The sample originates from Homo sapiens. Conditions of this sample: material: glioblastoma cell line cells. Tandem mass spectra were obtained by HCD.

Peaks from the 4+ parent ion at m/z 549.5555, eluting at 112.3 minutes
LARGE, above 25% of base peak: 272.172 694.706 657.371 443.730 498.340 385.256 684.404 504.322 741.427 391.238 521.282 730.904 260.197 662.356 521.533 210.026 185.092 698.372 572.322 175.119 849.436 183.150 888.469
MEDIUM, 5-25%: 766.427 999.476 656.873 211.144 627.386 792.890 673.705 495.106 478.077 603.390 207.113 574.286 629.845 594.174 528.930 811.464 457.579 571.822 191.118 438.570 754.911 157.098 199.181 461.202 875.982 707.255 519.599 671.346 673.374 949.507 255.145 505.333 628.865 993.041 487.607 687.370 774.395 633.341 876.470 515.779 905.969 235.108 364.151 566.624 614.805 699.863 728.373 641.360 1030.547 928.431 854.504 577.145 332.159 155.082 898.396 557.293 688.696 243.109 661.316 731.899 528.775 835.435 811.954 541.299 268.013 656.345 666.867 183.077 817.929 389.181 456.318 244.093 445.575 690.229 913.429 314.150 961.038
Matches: {"LPSFELLHKEM(+15.99)LGGEIIPR": "99%"}
PTMs: oxidation on M11
Molecular formula: C100H163N25O28S
Calculated mass: 2194.1820 Da
Precursor error: +5.0 ppm
Source protein: DNA damage-binding protein 1 (DDB1, Q16531)
Location: 571-589
Neutral mass: 2194.193 Da
Order not shown by the fragments: K9-M11
Peak annotations: 175.119 is y(1), 272.172 is y(2), 385.256 is y(3), 498.340 is y(4), 627.386 is y(5), 684.404 is y(6), 741.427 is y(7), 854.504 is y(8), 629.845 is y(11)^2+, 698.372 is y(12)^2+, 754.911 is y(13)^2+, 811.464 is y(14)^2+, 875.982 is y(15)^2+, 949.507 is y(16)^2+, 633.341 is y(16)^3+, 993.041 is y(17)^2+, 662.356 is y(17)^3+, 694.706 is y(18)^3+, 521.282 is y(18)^4+, 211.144 is b(2), 574.286 is b(5), 687.370 is b(6), 671.346 is b(11)^2+, 849.436 is b(15)^2+, 566.624 is b(15)^3+, 905.969 is b(16)^2+, 255.145 is y(2)-NH3, 183.150 is a(2), 244.093 is GGE internal, 314.150 is PSF-H2O internal, 332.159 is PSF internal, 364.151 is SFE internal, 461.202 is PSFE internal, 521.533 is y(18)^4+ isotope